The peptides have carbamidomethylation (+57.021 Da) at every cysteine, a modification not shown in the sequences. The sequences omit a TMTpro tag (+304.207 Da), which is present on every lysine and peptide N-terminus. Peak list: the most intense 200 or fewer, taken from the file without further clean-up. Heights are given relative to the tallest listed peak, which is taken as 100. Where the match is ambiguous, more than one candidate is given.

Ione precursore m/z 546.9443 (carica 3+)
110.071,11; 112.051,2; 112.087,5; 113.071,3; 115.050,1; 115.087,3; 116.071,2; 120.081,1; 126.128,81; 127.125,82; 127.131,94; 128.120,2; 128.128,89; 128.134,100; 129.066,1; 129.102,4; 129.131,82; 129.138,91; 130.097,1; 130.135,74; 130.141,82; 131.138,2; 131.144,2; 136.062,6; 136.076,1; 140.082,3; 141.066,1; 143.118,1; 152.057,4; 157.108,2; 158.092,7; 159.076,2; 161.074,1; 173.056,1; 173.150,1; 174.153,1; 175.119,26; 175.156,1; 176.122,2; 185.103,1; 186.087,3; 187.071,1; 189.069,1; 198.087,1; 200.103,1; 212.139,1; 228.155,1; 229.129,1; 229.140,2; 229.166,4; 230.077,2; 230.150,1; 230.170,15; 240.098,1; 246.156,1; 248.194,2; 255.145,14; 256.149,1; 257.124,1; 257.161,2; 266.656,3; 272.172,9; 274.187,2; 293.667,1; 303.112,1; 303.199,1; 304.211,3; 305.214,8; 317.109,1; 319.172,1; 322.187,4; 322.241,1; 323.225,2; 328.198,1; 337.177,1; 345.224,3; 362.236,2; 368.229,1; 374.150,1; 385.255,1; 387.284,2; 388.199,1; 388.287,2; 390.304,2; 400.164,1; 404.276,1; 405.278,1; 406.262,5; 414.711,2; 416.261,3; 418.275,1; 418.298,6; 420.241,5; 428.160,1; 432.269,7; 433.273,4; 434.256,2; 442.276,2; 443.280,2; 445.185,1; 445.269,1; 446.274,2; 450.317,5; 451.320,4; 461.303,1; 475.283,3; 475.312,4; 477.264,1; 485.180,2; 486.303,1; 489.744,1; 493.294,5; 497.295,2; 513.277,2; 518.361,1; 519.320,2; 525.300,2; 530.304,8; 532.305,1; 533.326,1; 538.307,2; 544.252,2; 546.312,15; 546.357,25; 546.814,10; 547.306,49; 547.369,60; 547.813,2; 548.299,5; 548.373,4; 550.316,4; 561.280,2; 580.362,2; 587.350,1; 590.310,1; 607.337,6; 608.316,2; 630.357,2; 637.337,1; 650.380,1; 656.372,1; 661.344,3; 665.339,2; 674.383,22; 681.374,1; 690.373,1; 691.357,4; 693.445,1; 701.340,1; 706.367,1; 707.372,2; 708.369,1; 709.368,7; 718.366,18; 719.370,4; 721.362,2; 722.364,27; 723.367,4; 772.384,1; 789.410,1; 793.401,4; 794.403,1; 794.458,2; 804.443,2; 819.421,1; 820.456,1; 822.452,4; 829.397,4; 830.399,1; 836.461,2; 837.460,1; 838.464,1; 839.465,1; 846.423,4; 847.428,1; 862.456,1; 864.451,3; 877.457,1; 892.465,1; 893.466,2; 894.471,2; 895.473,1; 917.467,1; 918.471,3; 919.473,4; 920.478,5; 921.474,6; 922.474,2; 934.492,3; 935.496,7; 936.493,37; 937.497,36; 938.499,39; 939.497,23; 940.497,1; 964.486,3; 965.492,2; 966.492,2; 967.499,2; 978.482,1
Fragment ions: 175.119 [y1 +R]; 274.187 [y2 +V]; 345.224 [y3 +A]; 416.261 [y4 +A]; 530.304 [y5 +N]; 661.344 [y6 +M]; 718.366 [y7 +G]; 846.423 [y8 +Q]; 917.467 [y9 +A]; 406.262 [b1 +T]; 493.294 [b2 +S]; 550.316 [b3 +G]; 607.337 [b4 +G]; 722.364 [b5 +D]; 793.401 [b6 +A]; 978.482 [b8 +QG]; 157.108 [y1-H2O]; 158.092 [y1-NH3]; 257.161 [y2-NH3]; 328.198 [y3-NH3]; 513.277 [y5-NH3]; 701.340 [y7-NH3]; 829.397 [y8-NH3]; 475.283 [b2-H2O]; 532.305 [b3-H2O]; 230.077 [internal GGD]; 257.124 [internal AQG]; 303.112 [internal GMN]; 317.109 [internal SGGD]; 374.150 [internal GMNA]; 112.087 [imm(R-NH3)]; 305.214 [whole tag]; 126.128 [tag reporter]; 127.125 [tag reporter]; 127.131 [tag reporter]; 128.128 [tag reporter]; 128.134 [tag reporter]; 129.131 [tag reporter]; 129.138 [tag reporter]; 130.135 [tag reporter]; 130.141 [tag reporter]; 131.138 [tag reporter]; 131.144 [tag reporter]; 176.122 [y1 iso1]; 719.370 [y7 iso1]; 723.367 [b5 iso1]; 794.403 [b6 iso1]; 830.399 [y8-NH3 iso1]; 847.428 [y8 iso1]
Best hit: TSGGDAQGMNAAVR
Certainty: almost certain
Next best: nothing close
Mods: only the fixed ones; Share of listed intensity explained: 60%; Backbone bonds with an ion: 13 of 13; Specificity: one end was not made by the enzyme; Stretches of unproven order: none

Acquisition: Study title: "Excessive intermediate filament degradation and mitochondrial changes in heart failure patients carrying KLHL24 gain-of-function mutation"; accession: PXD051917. Sample origin: Homo sapiens. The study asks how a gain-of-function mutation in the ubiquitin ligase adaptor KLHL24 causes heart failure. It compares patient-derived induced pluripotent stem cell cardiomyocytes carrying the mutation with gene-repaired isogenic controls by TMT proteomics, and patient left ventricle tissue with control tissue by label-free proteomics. The protein sample was treated with trypsin for digestion. Fragmentation was carried out by HCD, with Orbitrap Exploris 480 as the instrument.